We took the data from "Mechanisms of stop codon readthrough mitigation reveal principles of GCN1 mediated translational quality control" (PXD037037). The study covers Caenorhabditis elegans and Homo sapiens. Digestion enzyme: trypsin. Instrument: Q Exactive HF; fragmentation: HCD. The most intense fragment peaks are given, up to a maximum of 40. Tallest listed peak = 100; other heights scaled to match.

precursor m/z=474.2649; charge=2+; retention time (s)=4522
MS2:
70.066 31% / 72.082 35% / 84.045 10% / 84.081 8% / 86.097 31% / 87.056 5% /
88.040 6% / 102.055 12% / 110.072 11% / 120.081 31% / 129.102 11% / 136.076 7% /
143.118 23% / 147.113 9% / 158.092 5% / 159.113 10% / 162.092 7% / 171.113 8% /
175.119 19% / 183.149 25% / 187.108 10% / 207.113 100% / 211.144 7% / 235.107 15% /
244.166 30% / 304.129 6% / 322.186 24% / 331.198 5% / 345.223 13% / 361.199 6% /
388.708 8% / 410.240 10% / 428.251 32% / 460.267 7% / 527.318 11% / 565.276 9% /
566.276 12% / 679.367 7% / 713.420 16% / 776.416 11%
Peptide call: SFSVVPSPK (confidence 0.99)
Modified residues: none; Chemical formula: C44H70N10O13; Calculated monoisotopic mass: 946.5124 Da; Error: +3.0 ppm; Observed mass: 946.515 Da
Ion assignments:
70.066 P immonium
72.082 V immonium
84.081 K-NH3 immonium
120.081 F immonium
129.102 y1-H2O
147.113 y1
159.113 internal SV-CO
187.108 internal SV
207.113 a2
235.107 b2
244.166 y2
304.129 b3-H2O
331.198 y3
410.240 y4-H2O
428.251 y4
527.318 y5
713.420 y7